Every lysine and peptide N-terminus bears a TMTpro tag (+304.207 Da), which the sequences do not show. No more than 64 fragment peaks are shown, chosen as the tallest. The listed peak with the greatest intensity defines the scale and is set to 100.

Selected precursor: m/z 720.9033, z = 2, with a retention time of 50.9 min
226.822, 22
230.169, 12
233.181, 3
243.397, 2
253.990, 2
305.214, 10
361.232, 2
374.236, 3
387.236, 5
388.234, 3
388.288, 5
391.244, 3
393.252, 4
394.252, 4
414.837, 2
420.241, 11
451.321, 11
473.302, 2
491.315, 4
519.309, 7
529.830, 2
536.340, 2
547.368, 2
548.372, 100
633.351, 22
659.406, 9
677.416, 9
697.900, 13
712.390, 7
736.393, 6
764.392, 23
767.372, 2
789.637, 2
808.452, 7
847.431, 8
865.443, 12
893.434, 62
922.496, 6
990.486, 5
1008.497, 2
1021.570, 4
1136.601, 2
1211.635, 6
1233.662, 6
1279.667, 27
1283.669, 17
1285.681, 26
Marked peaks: 451.321 is y1 +K, 548.372 is y2 +P, 677.416 is y3 +E, 808.452 is y4 +M, 922.496 is y5 +N, 1021.570 is y6 +V, 420.241 is b1 +S[+27.9949], 519.309 is b2 +V, 633.351 is b3 +N, 764.392 is b4 +M, 893.434 is b5 +E, 990.486 is b6 +P, 659.406 is y3-H2O, 491.315 is a2, 736.393 is a4, 865.443 is a5, 712.390 is prec-NH3++, 305.214 is cleaved tag
Sequences that fit:
1) S[+27.9949]VNMEPK 0.90
Chemical formula: C50[13C]14H107N11[15N]4O19S
Calculated mass: 1439.7939 Da
Precursor mass error: -1.3 ppm
Matched intensity: 62%
Order not shown by the fragments: none

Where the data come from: The protease here was trypsin. Note that the instrument was Orbitrap Fusion Lumos.